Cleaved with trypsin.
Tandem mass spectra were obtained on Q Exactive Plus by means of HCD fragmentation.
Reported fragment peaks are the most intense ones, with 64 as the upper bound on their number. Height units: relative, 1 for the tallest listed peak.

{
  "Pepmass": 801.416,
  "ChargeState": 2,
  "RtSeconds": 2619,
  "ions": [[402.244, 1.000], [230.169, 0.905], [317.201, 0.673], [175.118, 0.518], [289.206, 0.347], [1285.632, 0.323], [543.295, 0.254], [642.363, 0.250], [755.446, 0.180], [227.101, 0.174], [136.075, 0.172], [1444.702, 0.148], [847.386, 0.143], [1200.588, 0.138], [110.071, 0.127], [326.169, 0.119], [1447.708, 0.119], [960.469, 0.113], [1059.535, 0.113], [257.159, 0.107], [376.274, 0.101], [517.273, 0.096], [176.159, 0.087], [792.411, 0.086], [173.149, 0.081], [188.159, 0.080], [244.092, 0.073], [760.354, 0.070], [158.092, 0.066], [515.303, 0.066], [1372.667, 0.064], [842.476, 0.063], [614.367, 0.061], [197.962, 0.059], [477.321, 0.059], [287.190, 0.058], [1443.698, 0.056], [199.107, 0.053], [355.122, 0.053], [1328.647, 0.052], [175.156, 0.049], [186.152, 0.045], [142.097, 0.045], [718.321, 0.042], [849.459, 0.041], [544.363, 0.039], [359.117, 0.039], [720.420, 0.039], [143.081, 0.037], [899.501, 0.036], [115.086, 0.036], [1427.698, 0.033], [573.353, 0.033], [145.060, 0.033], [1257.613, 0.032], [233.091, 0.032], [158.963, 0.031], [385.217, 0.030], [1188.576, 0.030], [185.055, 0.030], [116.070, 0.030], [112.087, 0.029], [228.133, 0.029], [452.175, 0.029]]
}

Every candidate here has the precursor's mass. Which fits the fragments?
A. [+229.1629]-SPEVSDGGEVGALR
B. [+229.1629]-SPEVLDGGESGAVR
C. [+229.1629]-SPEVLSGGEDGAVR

C, [+229.1629]-SPEVLSGGEDGAVR. The matched b and y ions number 9 for A, 15 for B and 18 for C.

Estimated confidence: very high
Peak identities: 112.087 [imm. R-NH3]; 145.060 [internal SG]; 158.092 [y_1-NH3]; 175.118 [y_1]; 199.107 [internal PE-CO]; 227.101 [internal PE]; 228.133 [internal GAV]; 230.169 [intact tag]; 244.092 [internal GGE]; 257.159 [y_2-NH3]; 289.206 [a_1]; 317.201 [b_1]; 326.169 [internal PEV]; 359.117 [internal GGED]; 385.217 [y_4-NH3]; 402.244 [y_4]; 515.303 [a_3]; 517.273 [y_5]; 543.295 [b_3]; 614.367 [a_4]; 642.363 [b_4]; 755.446 [b_5]; 760.354 [y_8]; 792.411 [parent-H2O++]; 842.476 [b_6]; 847.386 [y_9]; 899.501 [b_7]; 960.469 [y_10]; 1059.535 [y_11]; 1188.576 [y_12]; 1200.588 [b_10]; 1257.613 [b_11]; 1285.632 [y_13]; 1328.647 [b_12]